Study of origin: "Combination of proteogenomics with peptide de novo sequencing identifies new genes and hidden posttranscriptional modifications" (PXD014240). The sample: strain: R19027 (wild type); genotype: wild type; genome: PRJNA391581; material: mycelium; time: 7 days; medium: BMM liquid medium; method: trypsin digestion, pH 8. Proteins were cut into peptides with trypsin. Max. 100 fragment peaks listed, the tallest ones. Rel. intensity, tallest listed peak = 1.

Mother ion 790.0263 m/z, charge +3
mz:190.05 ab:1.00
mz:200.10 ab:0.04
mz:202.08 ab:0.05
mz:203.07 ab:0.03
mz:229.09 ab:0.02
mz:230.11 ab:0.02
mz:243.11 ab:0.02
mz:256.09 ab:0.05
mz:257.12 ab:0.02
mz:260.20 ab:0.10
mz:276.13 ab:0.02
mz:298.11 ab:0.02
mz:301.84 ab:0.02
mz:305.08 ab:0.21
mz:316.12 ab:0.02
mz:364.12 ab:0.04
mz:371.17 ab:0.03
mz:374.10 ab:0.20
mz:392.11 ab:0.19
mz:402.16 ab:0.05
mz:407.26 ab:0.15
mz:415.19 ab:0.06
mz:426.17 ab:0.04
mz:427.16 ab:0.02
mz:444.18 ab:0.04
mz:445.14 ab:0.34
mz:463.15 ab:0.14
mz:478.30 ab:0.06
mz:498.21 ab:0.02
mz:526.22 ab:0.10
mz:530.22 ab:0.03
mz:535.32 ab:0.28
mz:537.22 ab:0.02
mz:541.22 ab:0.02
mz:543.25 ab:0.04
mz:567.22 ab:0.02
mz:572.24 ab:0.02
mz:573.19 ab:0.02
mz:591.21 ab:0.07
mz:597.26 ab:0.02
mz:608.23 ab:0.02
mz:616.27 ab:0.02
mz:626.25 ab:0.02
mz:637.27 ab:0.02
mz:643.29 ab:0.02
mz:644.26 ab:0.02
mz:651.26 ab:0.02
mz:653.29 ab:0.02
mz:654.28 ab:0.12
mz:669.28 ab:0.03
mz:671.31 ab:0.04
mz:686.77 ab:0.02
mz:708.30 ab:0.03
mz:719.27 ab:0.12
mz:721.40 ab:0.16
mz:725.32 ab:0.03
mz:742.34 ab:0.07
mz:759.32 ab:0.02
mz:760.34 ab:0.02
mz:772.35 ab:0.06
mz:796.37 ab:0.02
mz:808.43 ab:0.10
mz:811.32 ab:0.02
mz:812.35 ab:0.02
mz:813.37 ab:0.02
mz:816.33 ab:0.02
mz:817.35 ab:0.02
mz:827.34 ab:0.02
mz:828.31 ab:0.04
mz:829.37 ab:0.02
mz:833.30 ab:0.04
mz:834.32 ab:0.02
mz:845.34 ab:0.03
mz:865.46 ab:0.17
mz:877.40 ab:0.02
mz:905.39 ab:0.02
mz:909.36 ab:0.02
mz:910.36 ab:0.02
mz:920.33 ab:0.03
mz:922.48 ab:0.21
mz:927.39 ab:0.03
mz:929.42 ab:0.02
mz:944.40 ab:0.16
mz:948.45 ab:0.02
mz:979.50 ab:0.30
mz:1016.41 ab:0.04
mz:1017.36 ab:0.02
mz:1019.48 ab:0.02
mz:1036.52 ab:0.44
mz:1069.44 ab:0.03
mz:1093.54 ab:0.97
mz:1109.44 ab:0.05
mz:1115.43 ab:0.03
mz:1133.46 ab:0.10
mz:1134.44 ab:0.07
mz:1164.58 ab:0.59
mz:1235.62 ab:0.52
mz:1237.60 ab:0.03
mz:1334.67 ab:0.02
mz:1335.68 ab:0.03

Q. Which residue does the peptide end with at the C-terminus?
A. K, lysine.

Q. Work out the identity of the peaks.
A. 260.20 is y2 +LK, 407.26 is y3 +F, 478.30 is y4 +A, 535.32 is y5 +G, 721.40 is y6 +W, 808.43 is y7 +S, 865.46 is y8 +G, 922.48 is y9 +G, 979.50 is y10 +G, 1036.52 is y11 +G, 1093.54 is y12 +G, 1164.58 is y13 +A, 1235.62 is y14 +A, 1334.67 is y15 +V, 190.05 is b1 +(ac)-M(ox), 305.08 is b2 +D, 392.11 is b3 +S, 463.15 is b4 +A, 591.21 is b5 +Q, 719.27 is b6 +Q, 833.30 is b7 +N, 920.33 is b8 +S, 1133.46 is b10 +NV, 1019.48 is y11-17, 374.10 is b3-18, 445.14 is b4-18, 573.19 is b5-18, 1017.36 is b9-17, 1115.43 is b10-18, 364.12 is a3, 200.10 is int(AQ), 202.08 is int(NS), 203.07 is int(DS), 229.09 is int(GGGG), 243.11 is int(QN), 257.12 is int(QQ), 276.13 is int(GAF), 316.12 is int(NSN), 371.17 is int(QQN), 402.16 is int(DSAQ), 415.19 is int(SAQQ), 1335.68 is y15 iso1

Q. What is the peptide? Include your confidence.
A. (ac)-M(ox)DSAQQNSNVAAGGGGGSWGAFLK, probability 99%

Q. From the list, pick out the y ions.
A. y2, y3, y4, y5, y6, y7, y8, y9, y10, y11, y12, y13, y14 and y15.